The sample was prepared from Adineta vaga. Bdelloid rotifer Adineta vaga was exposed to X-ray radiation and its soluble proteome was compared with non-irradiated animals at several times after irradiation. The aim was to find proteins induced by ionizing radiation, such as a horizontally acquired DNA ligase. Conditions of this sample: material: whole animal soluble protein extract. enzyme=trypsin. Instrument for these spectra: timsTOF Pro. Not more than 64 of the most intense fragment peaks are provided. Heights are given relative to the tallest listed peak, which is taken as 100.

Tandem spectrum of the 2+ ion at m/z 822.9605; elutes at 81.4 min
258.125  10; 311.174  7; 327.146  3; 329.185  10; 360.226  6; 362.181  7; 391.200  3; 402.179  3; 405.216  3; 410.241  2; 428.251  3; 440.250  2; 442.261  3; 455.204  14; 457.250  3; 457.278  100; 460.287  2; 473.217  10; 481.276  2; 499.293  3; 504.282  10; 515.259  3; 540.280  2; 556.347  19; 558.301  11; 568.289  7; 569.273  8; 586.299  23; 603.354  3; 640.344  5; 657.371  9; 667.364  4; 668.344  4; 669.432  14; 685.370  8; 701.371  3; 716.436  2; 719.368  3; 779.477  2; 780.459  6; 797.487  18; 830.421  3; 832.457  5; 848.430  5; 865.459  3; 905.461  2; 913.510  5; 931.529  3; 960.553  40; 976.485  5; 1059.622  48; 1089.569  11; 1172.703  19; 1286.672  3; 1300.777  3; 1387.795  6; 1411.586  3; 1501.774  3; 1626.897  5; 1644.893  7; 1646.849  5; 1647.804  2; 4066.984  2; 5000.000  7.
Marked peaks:
360.226  y3+ +NVK
457.278  y4+ +P
556.347  y5+ +V
669.432  y6+ +L
797.487  y7+ +Q
960.553  y8+ +Y
1059.622  y9+ +V
1172.703  y10+ +I
1300.777  y11+ +Q
1387.795  y12+ +S
258.125  b2+ +AW
473.217  b4+ +SQ
586.299  b5+ +I
685.370  b6+ +V
848.430  b7+ +Y
976.485  b8+ +Q
1089.569  b9+ +L
440.250  y4-NH3+
780.459  y7-NH3+
327.146  b3-H2O+
455.204  b4-H2O+
568.289  b5-H2O+
569.273  b5-NH3+
667.364  b6-H2O+
668.344  b6-NH3+
830.421  b7-H2O+
558.301  a5+
657.371  a6+
311.174  VPN internal
329.185  SQI internal
391.200  VYQ internal
402.179  WSQ internal
405.216  YQL internal
410.241  VPNV internal
428.251  SQIV internal
504.282  QIVY internal
515.259  WSQI internal
Candidates, best first:
* AWSQIVYQLVPNVK (confidence 99%)
PTMs: none | Error: +1.8 ppm | Order not fixed by the main ion series: A1-W2, N12-K14